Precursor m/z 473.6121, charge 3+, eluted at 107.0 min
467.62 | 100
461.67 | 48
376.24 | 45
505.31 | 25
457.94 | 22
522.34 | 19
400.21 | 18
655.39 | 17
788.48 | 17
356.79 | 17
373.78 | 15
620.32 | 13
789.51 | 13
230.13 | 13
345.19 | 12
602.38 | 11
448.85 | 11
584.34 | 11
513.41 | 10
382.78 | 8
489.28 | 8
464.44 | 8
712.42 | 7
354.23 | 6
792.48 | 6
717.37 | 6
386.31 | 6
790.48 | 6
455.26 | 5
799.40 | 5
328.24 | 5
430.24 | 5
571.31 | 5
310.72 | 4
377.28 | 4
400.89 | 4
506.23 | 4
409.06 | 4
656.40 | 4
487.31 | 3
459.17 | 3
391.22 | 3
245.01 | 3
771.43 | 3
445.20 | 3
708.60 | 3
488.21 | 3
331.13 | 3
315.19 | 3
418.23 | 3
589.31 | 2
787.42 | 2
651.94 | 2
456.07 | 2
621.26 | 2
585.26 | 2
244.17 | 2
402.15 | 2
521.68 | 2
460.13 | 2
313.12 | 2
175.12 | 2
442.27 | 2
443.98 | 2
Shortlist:
#1 [TMT6plex]-VIAAAGSDEK[TMT6plex]: 99%
Modified residues: a TMT 6/10/11-plex tag on the N-terminus and a TMT 6/10/11-plex tag on K10 | Calculated monoisotopic mass: 1417.8182 Da | Mass error: -2.7 ppm | Backbone bonds with an ion: 7 of 9 | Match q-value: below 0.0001 | Measured neutral mass: 1417.814 Da
Assigned peaks:
467.62 | 100 p-H2O+++
461.67 | 48 n/a
376.24 | 45 y1
505.31 | 25 y2
457.94 | 22 b8++
522.34 | 19 b9++
400.21 | 18 b7++
655.39 | 17 b5
788.48 | 17 n/a
356.79 | 17 b6++
373.78 | 15 y5-H2O++
620.32 | 13 y3
789.51 | 13 n/a
230.13 | 13 n/a
345.19 | 12 n/a
602.38 | 11 y3-H2O
448.85 | 11 b8-H2O++
584.34 | 11 b4
513.41 | 10 b3 or b9-H2O++
382.78 | 8 y5++
489.28 | 8 y8++
464.44 | 8 n/a
712.42 | 7 b6
354.23 | 6 n/a
792.48 | 6 n/a
717.37 | 6 n/a
386.31 | 6 n/a
790.48 | 6 n/a
455.26 | 5 n/a
799.40 | 5 b7
328.24 | 5 b5++
430.24 | 5 n/a
571.31 | 5 n/a
310.72 | 4 n/a
377.28 | 4 y1 M+1
400.89 | 4 n/a
506.23 | 4 y2 M+1
409.06 | 4 n/a
656.40 | 4 b5 M+1
487.31 | 3 y2-H2O
459.17 | 3 n/a
391.22 | 3 n/a
245.01 | 3 n/a
771.43 | 3 n/a
445.20 | 3 n/a
708.60 | 3 n/a
488.21 | 3 n/a
331.13 | 3 n/a
315.19 | 3 n/a
418.23 | 3 y6++
589.31 | 2 n/a
787.42 | 2 n/a
651.94 | 2 n/a
456.07 | 2 n/a
621.26 | 2 y3 M+1
585.26 | 2 b4 M+1
244.17 | 2 n/a
402.15 | 2 n/a
521.68 | 2 n/a
460.13 | 2 n/a
313.12 | 2 n/a
175.12 | 2 n/a
442.27 | 2 b2
443.98 | 2 n/a

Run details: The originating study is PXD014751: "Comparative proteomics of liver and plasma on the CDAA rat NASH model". Organism(s): Rattus norvegicus. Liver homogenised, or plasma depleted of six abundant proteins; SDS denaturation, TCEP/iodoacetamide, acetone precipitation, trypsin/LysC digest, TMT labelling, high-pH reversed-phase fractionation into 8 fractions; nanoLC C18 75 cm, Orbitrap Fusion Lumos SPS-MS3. The sample: strain: Han Wistar (RjHan:WI); time: 12 weeks on diet; diet: CDAA and CSAA animals mixed in one TMT plex. Protein cleavage by trypsin. The measurements used Orbitrap Fusion Lumos as the mass spectrometer and CID for fragmentation. Low-resolution MS/MS; allow 0.5 m/z on fragment masses.